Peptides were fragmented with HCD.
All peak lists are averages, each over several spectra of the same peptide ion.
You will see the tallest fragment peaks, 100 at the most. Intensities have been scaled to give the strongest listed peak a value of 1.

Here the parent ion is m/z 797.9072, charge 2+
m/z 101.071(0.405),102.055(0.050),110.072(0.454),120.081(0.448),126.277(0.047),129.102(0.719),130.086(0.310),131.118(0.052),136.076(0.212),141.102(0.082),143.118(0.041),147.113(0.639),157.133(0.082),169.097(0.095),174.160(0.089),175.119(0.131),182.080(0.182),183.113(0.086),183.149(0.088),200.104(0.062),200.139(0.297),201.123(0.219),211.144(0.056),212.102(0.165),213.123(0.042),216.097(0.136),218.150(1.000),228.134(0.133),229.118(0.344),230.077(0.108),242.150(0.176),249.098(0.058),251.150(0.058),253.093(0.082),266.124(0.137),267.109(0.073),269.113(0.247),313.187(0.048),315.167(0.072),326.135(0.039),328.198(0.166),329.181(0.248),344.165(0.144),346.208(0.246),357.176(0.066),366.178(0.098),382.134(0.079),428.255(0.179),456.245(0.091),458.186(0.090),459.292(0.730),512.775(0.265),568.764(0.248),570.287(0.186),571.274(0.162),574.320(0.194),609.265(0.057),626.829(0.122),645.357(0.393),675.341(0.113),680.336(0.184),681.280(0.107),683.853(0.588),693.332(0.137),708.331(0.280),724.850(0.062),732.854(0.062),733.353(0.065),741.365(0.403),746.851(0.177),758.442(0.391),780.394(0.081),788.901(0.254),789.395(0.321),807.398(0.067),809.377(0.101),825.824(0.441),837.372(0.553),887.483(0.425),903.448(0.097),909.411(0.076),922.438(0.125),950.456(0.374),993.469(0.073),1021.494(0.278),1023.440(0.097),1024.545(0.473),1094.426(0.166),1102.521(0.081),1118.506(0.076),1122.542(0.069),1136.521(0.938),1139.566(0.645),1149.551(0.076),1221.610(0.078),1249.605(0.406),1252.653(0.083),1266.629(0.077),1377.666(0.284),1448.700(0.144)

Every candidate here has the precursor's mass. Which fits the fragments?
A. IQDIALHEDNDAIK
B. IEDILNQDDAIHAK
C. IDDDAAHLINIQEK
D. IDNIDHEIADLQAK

D, which is IDNIDHEIADLQAK.

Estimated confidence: 0.99
Marked peaks: [(218.15, "y2"), (1136.52, "b10"), (459.29, "y4"), (129.10, "y1-H2O"), (1139.57, "y10"), (147.11, "y1"), (683.85, "y12^2+"), (837.37, "b7"), (1024.55, "y9"), (110.07, "imm. H"), (887.48, "y8"), (1249.61, "b11"), (101.07, "imm. Q"), (741.37, "y13^2+"), (645.36, "y6"), (758.44, "y7"), (950.46, "b8"), (229.12, "b2"), (789.40, "parent-NH3^2+"), (130.09, "y1-NH3"), (200.14, "y2-H2O"), (1377.67, "b12"), (708.33, "b6"), (1021.49, "b9"), (512.78, "y9^2+"), (788.90, "parent-H2O^2+"), (329.18, "y3-NH3"), (568.76, "b10^2+"), (346.21, "y3"), (201.12, "a2"), (574.32, "y5"), (570.29, "y10^2+"), (680.34, "b12-H2O^2+"), (428.26, "a4"), (242.15, "internal LQ"), (328.20, "y3-H2O"), (571.27, "b5"), (1448.70, "b13"), (228.13, "internal NI"), (626.83, "y11^2+"), (675.34, "y12-NH3^2+"), (230.08, "internal DN"), (809.38, "a7"), (366.18, "internal IDH"), (456.25, "b4"), (458.19, "internal DNID"), (1252.65, "y11"), (253.09, "internal DH"), (382.13, "internal DHE"), (1221.61, "a11"), (1118.51, "b10-H2O"), (267.11, "internal HE"), (315.17, "a3"), (1122.54, "y10-NH3"), (357.18, "internal DLQ"), (733.35, "y13-NH3^2+ isotope"), (200.10, "internal QA"), (732.85, "y13-NH3^2+"), (724.85, "b13^2+"), (249.10, "internal HE-H2O"), (102.06, "imm. E"), (313.19, "internal LQA"), (326.14, "b3-NH3")]